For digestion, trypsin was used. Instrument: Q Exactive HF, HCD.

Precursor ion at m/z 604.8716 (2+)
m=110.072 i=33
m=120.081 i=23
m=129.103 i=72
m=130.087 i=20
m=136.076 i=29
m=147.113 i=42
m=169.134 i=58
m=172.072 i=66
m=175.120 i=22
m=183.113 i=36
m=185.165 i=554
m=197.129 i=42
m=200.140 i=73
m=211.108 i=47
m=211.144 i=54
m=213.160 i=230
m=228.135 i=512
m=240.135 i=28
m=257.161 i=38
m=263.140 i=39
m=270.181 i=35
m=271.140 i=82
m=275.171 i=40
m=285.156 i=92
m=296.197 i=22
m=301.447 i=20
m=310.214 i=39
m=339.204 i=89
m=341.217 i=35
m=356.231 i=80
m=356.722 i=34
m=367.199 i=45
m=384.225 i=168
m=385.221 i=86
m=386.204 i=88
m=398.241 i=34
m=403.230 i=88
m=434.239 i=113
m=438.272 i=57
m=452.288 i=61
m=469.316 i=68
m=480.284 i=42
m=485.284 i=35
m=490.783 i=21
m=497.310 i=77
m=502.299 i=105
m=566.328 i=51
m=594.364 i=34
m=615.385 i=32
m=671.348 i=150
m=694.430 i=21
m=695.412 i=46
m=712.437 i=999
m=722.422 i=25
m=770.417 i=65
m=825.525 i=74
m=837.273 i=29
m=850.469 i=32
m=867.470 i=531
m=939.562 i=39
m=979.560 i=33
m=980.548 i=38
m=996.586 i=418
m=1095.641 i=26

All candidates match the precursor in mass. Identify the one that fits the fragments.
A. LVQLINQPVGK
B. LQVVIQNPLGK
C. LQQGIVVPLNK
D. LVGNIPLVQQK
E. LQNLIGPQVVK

Option D: LVGNIPLVQQK.

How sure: almost certain
Annotated peaks: y1 = 147.11, y2 = 275.17, y3 = 403.23, y4 = 502.30, y5 = 615.39, y6 = 712.44, y6++ = 356.72, y7 = 825.53, y8 = 939.56, y9 = 996.59, y10 = 1095.64, b2 = 213.16, b3 = 270.18, b4 = 384.23, b5 = 497.31, b6 = 594.36, y1-H2O = 129.10, y1-NH3 = 130.09, y2-H2O = 257.16, y3-H2O = 385.22, y3-NH3 = 386.20, y6-NH3 = 695.41, y9-NH3 = 979.56, b4-NH3 = 367.20, b5-NH3 = 480.28, a2 = 185.17, a4 = 356.23, a5 = 469.32, internal GN = 172.07, internal IP = 211.14, internal VGN = 271.14, internal GNI = 285.16, internal PLV = 310.21, internal PLVQQ = 566.33
Likely interfering peptide: LNIPVGEVNPR, 2+, precursor 604.34. Ions: y1 = 175.12, b2 = 228.14, b3 = 341.22, b4 = 438.27, y4 = 485.28, y6 = 671.35, y7 = 770.42, y8 = 867.47, y9 = 980.55